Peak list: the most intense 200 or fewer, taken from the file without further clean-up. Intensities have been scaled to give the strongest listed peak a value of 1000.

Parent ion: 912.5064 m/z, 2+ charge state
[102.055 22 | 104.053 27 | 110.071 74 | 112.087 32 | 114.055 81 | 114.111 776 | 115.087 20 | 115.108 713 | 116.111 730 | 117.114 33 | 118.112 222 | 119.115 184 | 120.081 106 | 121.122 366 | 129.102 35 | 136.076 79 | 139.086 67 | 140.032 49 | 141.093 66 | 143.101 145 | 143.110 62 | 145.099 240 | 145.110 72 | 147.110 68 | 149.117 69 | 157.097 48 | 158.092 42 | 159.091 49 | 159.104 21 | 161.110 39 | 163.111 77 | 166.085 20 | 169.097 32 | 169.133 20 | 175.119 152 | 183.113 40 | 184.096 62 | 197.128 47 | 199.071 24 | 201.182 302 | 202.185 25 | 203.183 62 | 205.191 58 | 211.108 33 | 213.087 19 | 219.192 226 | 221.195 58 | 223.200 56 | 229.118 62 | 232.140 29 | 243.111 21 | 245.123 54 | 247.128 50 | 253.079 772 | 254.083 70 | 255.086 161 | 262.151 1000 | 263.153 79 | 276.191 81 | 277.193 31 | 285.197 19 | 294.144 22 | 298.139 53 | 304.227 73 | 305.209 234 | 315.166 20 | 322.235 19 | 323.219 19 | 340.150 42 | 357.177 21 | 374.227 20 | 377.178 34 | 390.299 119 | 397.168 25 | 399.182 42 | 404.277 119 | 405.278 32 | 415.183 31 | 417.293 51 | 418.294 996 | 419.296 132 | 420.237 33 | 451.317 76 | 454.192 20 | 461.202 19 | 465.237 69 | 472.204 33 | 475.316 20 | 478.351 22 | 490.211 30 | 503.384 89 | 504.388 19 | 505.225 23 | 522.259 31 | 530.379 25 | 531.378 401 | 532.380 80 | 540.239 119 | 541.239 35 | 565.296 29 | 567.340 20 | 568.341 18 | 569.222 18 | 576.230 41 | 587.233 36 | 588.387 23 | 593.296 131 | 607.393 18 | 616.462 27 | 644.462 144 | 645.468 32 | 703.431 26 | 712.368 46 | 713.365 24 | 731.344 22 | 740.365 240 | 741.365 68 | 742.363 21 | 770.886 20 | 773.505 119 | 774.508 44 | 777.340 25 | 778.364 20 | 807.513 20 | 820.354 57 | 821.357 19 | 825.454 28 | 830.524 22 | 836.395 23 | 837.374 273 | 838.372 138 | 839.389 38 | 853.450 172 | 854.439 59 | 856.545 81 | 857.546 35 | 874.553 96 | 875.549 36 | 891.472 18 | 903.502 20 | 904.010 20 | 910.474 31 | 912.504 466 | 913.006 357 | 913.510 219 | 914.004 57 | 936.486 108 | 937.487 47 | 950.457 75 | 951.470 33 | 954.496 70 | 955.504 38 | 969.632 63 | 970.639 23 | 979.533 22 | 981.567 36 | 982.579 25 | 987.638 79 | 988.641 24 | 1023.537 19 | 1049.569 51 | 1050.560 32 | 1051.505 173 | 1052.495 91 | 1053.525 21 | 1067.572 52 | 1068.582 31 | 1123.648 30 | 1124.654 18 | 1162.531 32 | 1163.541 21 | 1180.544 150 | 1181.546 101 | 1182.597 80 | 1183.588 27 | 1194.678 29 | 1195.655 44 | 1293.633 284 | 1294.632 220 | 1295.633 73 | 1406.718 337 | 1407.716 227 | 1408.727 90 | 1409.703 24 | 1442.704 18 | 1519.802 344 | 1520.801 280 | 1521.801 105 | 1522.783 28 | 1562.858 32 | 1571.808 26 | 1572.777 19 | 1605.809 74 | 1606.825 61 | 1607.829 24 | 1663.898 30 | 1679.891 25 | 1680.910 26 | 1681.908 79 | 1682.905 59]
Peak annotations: y1 = 175.119; y2 = 262.151; y3 = 377.178; y4 = 540.239; y7 = 837.374; y8 = 950.457; y9 = 1051.505; y10 = 1180.544; y11 = 1293.633; y12 = 1406.718; b1 = 418.294; b2 = 531.378; b3 = 644.462; b4 = 773.505; b5 = 874.553; b6 = 987.638; b11 = 1562.858; y1-NH3 = 158.092; y2-NH3 = 245.123; y7-NH3 = 820.354; y10-H2O = 1162.531; b5-H2O = 856.545; b6-H2O = 969.632; a1 = 390.299; a2 = 503.384; a3 = 616.462; precursor-H2O++ = 903.502; precursor++ = 912.504; internal PA = 169.097; internal PAE = 298.139; internal PAEY = 461.202; internal PAEYD = 576.230; imm E = 102.055; imm R-NH3 = 112.087; imm Y = 136.076; reporter = 114.111; reporter = 115.108; reporter = 116.111; reporter = 117.114; reporter = 118.112; reporter = 119.115; reporter = 121.122; y2 isotope = 263.153; b1 isotope = 419.296; a2 isotope = 504.388; b2 isotope = 532.380; y4 isotope = 541.239; b3 isotope = 645.468; b4 isotope = 774.508; y7-NH3 isotope = 821.357; y7 isotope = 838.372; b5-H2O isotope = 857.546; b5 isotope = 875.549; precursor-H2O++ isotope = 904.010; precursor++ isotope = 913.006; precursor++ 2nd isotope = 913.510; precursor++ 3rd isotope = 914.004; b6-H2O isotope = 970.639; b6 isotope = 988.641; y10-H2O isotope = 1163.541; y10 isotope = 1181.546; y11 isotope = 1294.632; y11 2nd isotope = 1295.633; y12 isotope = 1407.716; y12 2nd isotope = 1408.727
Shortlist:
1. [iTRAQ8plex]-LILETLPAEYDSR - confident, 99%
Molecular formula: C75[13C]7H134N19[15N]O26
Error: -0.0 ppm
Share of listed intensity explained: 57%
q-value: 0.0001
Observed mass: 1822.998 Da
Residues the ladder does not order: P7-E9

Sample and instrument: The sample is from Penaeus vannamei. Sample conditions: material: hepatopancreas; treatment: white spot syndrome virus infection; time: 12 h post infection. Digestion enzyme: trypsin. Note that the instrument was Q Exactive HF.